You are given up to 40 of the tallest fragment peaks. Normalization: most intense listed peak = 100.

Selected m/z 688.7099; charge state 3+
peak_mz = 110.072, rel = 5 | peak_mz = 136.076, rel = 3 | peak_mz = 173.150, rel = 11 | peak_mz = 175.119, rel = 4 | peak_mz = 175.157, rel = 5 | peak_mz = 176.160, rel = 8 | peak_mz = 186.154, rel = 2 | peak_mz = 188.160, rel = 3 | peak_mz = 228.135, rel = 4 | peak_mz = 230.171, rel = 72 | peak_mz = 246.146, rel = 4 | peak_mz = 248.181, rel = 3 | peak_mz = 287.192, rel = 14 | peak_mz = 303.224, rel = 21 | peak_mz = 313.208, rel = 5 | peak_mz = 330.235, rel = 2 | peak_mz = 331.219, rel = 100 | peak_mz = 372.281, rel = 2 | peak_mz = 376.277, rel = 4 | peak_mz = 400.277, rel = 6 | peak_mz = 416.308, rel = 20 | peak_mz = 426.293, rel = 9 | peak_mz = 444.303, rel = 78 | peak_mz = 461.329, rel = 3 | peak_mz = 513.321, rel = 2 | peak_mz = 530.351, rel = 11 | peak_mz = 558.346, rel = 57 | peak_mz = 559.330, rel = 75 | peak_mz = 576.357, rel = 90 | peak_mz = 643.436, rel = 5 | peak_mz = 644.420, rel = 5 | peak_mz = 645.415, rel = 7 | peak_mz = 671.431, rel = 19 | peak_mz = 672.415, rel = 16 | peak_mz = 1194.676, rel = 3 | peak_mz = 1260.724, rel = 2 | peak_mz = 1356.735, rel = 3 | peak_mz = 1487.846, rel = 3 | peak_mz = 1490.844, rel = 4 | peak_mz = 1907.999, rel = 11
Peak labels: 175.119 y1; 331.219 b1; 1260.724 b7; 1487.846 b9; 303.224 a1; 230.171 whole tag
Possible peptides:
#1 [TMT6plex]-TEDLK[TMT6plex]SQLNELC[Carbamidomethyl]R | 90%
Elemental formula: C81[13C]8H152N22[15N]2O29S | Calculated mass: 2063.1087 Da | Precursor error: -0.4 ppm | Share of listed intensity explained: 29% | Measured neutral mass: 2063.108 Da

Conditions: Origin (species): Homo sapiens. Recorded for this sample: strain: iPSC line with NKX2-1 GFP and SFTPC tdTomato reporters; material: iPSC-derived alveolar epithelial type 2 cells; genotype: doxycycline-inducible KRAS G12D in AAVS1; extract: whole proteome; tmt mix: doxycycline vs vehicle. The peptides come from proteins digested with trypsin. Instrument: Q Exactive HF-X. The software merged each recognised isotope cluster into one peak at charge 1.